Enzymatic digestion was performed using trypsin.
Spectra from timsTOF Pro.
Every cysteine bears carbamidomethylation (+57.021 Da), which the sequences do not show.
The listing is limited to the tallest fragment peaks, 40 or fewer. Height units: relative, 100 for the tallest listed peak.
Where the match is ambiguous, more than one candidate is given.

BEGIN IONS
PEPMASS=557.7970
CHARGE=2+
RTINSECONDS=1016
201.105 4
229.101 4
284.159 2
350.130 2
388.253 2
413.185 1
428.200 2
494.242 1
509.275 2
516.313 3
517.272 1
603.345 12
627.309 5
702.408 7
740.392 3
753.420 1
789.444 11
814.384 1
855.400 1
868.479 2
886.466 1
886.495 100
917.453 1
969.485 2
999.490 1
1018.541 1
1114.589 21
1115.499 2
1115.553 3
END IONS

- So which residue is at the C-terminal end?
  That is lysine (K).

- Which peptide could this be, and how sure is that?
  PMPSVSGAQIK 0.99

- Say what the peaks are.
  886.50	y9
1114.59	prec
603.35	y6
789.44	y8
702.41	y7
201.11	a2
229.10	b2
516.31	y5
284.16	int(PSV)
868.48	y9-H2O
388.25	y3
509.28	y10^2+
855.40	b9
413.19	b4
494.24	b5-H2O

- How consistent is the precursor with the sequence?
  Taking 557.7999 as the calculated m/z, the error equals -5.2 ppm.

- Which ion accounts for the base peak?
  The ion y9 accounts for m/z 886.495: the last 9 residues (PSVSGAQIK), charge 1+.